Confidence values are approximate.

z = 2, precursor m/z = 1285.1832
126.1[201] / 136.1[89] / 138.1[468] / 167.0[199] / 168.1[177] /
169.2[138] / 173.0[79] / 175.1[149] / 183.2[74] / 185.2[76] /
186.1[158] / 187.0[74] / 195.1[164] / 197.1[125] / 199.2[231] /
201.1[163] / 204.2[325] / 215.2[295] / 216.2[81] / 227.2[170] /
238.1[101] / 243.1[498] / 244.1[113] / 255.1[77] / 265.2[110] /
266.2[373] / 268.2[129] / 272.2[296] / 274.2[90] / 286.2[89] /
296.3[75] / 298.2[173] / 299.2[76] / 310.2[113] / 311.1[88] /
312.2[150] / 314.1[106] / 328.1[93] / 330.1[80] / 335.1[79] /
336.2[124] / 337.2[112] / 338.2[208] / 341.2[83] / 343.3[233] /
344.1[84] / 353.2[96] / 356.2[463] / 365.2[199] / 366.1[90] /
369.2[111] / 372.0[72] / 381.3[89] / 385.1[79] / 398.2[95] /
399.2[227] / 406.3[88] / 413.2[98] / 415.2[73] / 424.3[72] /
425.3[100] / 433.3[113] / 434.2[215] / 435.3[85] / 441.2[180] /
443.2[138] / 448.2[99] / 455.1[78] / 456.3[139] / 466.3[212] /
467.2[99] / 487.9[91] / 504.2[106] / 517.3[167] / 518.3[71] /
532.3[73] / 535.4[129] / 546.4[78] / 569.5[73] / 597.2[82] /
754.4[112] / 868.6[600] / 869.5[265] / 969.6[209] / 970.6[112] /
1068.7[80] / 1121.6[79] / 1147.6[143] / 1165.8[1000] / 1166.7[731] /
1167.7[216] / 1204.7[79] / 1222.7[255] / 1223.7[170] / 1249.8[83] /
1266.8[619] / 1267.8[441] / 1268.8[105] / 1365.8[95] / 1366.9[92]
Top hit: ELILSSEPS[Phospho]PAVTPVTPTTLIAPR
Confidence: 0.80
Alternative assignments: ELILSS[Phospho]EPSPAVTPVTPTTLIAPR (confidence 0.10); ELILS[Phospho]SEPSPAVTPVTPTTLIAPR (confidence 0.05)
Localization is not certain.
Organism: Mus musculus; Precursor neutral mass: 2568.352 Da
Identified fragments under the best match:
y1 175.1
y2 272.2
y3 343.3
y4 456.3
y5 569.5
y8 868.6
y9 969.6
y10 1068.7
y11 1165.8
y12 1266.8
y13 1365.8
b2 243.1
b3 356.2
b8 869.5
b11 1204.7
y2-NH3 255.1
b3-H2O 338.2
b7-H2O 754.4
a2 215.2
y9 M+1 970.6
y11 M+1 1166.7
y12 M+1 1267.8
y13 M+1 1366.9

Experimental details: The sample material stems from Mus musculus. Measured on Orbitrap Fusion Lumos. Expect fragment mass errors of up to 0.5 m/z.